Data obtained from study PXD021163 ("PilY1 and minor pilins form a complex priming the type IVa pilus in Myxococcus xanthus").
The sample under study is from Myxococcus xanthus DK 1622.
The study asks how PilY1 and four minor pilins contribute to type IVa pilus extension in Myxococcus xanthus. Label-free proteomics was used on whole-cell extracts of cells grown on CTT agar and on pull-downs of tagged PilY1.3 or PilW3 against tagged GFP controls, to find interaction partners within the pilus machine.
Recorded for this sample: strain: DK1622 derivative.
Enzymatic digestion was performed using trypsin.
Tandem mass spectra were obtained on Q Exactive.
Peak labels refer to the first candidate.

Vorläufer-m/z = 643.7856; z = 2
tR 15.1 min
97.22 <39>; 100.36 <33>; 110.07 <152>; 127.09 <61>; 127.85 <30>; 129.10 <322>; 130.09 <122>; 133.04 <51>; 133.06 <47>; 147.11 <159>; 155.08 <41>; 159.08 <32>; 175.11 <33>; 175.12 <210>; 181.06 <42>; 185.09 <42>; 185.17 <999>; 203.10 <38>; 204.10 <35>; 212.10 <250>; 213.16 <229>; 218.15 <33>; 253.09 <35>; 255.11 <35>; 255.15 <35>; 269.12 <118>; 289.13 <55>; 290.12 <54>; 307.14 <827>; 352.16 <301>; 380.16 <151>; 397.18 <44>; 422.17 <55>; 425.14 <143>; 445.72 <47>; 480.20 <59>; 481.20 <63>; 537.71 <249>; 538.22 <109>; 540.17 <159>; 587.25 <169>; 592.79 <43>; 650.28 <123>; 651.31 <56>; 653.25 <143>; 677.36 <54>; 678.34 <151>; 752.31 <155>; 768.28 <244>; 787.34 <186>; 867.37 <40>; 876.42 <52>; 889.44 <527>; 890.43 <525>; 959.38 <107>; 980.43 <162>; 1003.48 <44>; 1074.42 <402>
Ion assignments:
147.11  y1
307.14  y2
422.17  y3
650.28  y5
787.34  y6
959.38  y8
480.20  y8²⁺
1074.42  y9
537.71  y9²⁺
587.25  y10²⁺
213.16  b2
752.31  b7
980.43  b9
129.10  y1-H2O
130.09  y1-NH3
289.13  y2-H2O
290.12  y2-NH3
185.17  a2
253.09  internal-DH
425.14  internal-DGDH
481.20  internal-DHDI
110.07  immonium H
133.04  immonium C(cam)
Matches: {"LVDGDHDIDC(cam)K": 0.99}
Modified residues: carbamidomethylation on C10
Calculated monoisotopic mass: 1285.5609 Da
Mass error: -3.3 ppm
Cleavages seen: 9 of 10
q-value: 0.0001
Protein: Protein YjdM (MXAN_6155, Q1CZ87)